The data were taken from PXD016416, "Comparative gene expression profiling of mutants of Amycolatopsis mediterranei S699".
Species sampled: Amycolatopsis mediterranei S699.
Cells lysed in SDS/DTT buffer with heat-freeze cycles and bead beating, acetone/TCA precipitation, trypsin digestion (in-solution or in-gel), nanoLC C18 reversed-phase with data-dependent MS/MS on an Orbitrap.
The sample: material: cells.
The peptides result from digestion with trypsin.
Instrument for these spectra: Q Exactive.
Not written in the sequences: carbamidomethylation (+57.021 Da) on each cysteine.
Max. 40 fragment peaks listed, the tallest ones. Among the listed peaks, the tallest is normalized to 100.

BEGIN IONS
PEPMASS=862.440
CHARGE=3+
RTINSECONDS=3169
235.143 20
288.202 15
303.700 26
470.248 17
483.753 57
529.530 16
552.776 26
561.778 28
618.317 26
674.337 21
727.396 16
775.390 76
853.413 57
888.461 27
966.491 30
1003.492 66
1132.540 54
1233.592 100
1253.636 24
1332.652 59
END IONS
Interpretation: QRPQDDLISSLVTEDLTQEELR
Probability correct: 90%
Alternatives: -
Molecular formula: C108H181N31O42
Matched intensity: 86%
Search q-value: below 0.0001
Source protein: Cytochrome P450 (RAM_03150, A0A9R0NR61)
Protein positions: 204-225
Neutral mass: 2584.298 Da
Fragment matches:
* 288.202 = y2
* 483.753 = b8^2
* 561.778 = b10-H2O^2
* 618.317 = b11-H2O^2
* 674.337 = y5
* 727.396 = b13^2
* 775.390 = y6
* 853.413 = b7
* 888.461 = y7
* 966.491 = b8
* 1003.492 = y8
* 1132.540 = y9
* 1233.592 = y10
* 1253.636 = b11
* 1332.652 = y11